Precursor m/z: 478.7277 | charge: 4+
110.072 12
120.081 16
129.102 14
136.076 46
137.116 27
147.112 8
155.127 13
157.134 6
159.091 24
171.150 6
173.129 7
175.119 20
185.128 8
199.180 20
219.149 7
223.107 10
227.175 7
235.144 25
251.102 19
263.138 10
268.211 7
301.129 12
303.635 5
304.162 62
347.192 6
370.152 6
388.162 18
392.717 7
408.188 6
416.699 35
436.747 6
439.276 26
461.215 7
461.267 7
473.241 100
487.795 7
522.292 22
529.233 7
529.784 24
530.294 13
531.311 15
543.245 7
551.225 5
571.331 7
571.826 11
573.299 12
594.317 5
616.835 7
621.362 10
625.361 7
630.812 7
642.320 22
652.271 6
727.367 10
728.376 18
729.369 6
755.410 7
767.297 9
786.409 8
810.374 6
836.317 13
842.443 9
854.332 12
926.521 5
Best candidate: SYHYTDSLLQREN[Deamidated]ER
Chance of being right: 90%
Other candidates: SYHYTDSLLQ[Deamidated]RENER [10%]
PTMs: deamidation on N13
Chemical formula: C81H122N24O30
Taxon: Homo sapiens
Neutral mass: 1910.882 Da
Fragment ions for the leading candidate: 473.241: y7 2+ | 304.162: y2 | 136.076: imm(Y) | 416.699: y6 2+ | 529.784: y8 2+ | 199.180: int LL-CO | 175.119: y1 | 251.102: b2 | 388.162: b3 | 836.317: b7-H2O | 110.072: imm(H) | 301.129: int YH | 854.332: b7 | 573.299: y9 2+ | 223.107: a2 | 767.297: b6 | 630.812: y10 2+ | 529.233: int QREN[Deamidated] | 227.175: int LL | 408.188: y6-NH3 2+ | 652.271: b5 | 370.152: b3-H2O | 551.225: b4

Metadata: The origin of the sample is Homo sapiens. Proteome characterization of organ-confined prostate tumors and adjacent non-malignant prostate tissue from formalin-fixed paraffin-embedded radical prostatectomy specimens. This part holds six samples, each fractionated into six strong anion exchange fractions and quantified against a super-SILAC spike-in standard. The digest was prepared with trypsin. Method used for fragmentation: HCD.